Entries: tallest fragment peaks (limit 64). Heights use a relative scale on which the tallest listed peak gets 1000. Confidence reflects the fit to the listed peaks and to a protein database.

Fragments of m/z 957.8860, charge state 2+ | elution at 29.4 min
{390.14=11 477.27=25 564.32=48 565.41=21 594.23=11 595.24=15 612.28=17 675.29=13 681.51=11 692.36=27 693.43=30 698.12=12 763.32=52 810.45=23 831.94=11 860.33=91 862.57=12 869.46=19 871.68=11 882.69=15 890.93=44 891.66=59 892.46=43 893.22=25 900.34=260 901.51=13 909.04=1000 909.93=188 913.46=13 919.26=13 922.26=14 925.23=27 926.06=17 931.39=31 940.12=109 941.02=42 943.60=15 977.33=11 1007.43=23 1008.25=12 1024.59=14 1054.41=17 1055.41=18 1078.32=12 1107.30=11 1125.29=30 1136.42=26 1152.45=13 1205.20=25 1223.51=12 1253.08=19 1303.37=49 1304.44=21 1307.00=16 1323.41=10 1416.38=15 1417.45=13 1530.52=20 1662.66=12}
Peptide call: GPTENIS[+79.9663]EDEAQSSSQR
Assignment confidence: 99%
Mods: phosphorylation on S7; Theoretical neutral mass: 1913.7640 Da; Error: -3.4 ppm; Explained intensity: 49%; Backbone bonds with an ion: 7 of 16; From protein: La ribonucleoprotein 1B (Larp1b, F6U5V1); Measured neutral mass: 1913.757 Da; Peptide ends: one end was not made by the enzyme; Order not fixed by the main ion series: G1-I6, D9-E10, S14-R17
Marked peaks: y4 = 477.27; y5 = 564.32; y5 M+1 = 565.41; y6 = 692.36; y7 = 763.32; b8-H3PO4 = 810.45; prec-H3PO4²⁺ = 909.04; y9 = 1007.43; y9 M+1 = 1008.25; b10-H3PO4 = 1054.41; y10 = 1136.42; b10 = 1152.45; y11 = 1303.37; y11 M+1 = 1304.44; y15-H3PO4 = 1662.66

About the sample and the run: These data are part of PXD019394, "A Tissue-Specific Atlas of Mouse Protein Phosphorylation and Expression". The analysed material came from Mus musculus. Tissue protein extracts separated by SDS-PAGE (65 µg), gel slices digested in-gel with trypsin; phosphopeptides enriched by SCX fractionation and IMAC; LC-MS/MS on LTQ-Velos-Orbitrap. Sample details: run type: fraction series; material: testis; extract: phosphopeptides, SCX-IMAC enrichment; fraction: 4. Protein digestion was performed with trypsin. Acquired with CID fragmentation. Fragments were measured at unit resolution, so match them within 0.5 m/z.